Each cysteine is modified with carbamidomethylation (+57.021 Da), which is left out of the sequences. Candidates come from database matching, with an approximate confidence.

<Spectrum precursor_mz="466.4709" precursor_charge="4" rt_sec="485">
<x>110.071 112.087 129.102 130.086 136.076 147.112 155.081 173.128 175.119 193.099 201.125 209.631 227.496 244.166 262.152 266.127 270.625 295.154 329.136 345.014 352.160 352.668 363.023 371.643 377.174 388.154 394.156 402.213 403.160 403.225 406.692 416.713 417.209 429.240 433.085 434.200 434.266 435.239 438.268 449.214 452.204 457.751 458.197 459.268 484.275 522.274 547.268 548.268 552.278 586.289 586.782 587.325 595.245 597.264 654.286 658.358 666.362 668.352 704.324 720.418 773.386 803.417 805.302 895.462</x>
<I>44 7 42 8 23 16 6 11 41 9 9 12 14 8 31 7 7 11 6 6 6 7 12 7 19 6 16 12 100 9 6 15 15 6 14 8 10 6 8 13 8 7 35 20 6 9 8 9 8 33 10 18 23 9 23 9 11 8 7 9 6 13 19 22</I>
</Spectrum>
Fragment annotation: y1+ +R 175.119; y2+ +S 262.152; y3+ +D 377.174; y4++ +Y 270.625; y5+ +G 597.264; y6+ +G 654.286; b4+ 522.274; imm H 110.071; imm R-NH3 112.087; imm Y 136.076
Top hit: RLHDEKEETAGGYDSR
Chance of being right: 90%
Close rivals: none found
Intensity explained: 23%; Cleavages seen: 7 of 15; From protein: Diaphanous related formin 1 (DIAPH1, A0ABI0NVG4); Position in protein: 197-212; Measured neutral mass: 1861.854 Da; Order not shown by the fragments: R1-D4, E5-A10

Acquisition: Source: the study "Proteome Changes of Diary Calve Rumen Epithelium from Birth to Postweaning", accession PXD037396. Sample origin: Bos taurus. The sample: strain: Holstein; material: rumen epithelium. Digestion of the proteins employed trypsin. MS2 spectra: HCD, acquired on Q Exactive HF.